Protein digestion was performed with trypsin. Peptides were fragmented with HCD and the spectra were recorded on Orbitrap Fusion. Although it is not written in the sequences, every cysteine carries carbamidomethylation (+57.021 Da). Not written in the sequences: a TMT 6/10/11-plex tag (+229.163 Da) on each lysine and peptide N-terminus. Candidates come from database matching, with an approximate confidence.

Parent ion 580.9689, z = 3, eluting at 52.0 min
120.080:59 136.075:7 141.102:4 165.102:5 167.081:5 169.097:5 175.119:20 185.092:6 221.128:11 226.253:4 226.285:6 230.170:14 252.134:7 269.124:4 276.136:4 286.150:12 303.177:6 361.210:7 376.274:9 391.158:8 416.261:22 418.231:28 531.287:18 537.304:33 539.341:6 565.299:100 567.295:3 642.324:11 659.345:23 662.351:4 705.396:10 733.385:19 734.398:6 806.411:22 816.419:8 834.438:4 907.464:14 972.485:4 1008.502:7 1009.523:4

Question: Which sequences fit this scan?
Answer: MGFPATTFQDIQR
Confidence: confident

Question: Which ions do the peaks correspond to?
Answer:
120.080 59 immonium F
136.075 7 unassigned
141.102 4 PA-CO internal
165.102 5 unassigned
167.081 5 unassigned
169.097 5 PA internal
175.119 20 y1
185.092 6 unassigned
221.128 11 unassigned
226.253 4 unassigned
226.285 6 unassigned
230.170 14 tag ion
252.134 7 unassigned
269.124 4 unassigned
276.136 4 FQ internal
286.150 12 y2-NH3
303.177 6 y2
361.210 7 b1
376.274 9 unassigned
391.158 8 FQD internal
416.261 22 y3
418.231 28 b2
531.287 18 y4
537.304 33 a3
539.341 6 unassigned
565.299 100 b3
567.295 3 unassigned
642.324 11 y5-NH3
659.345 23 y5
662.351 4 b4
705.396 10 a5
733.385 19 b5
734.398 6 unassigned
806.411 22 y6
816.419 8 b6-H2O
834.438 4 b6
907.464 14 y7
972.485 4 unassigned
1008.502 7 y8
1009.523 4 unassigned

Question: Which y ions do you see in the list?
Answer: y1, y2, y3, y4, y5, y6, y7 and y8.

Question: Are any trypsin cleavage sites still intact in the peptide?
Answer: None.

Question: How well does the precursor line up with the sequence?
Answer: We calculate m/z 580.9695, so the error is -1.1 ppm.

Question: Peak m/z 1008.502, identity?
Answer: m/z: 1008.502 | Ion: y8 | Description: the last 8 residues (TTFQDIQR), charge 1+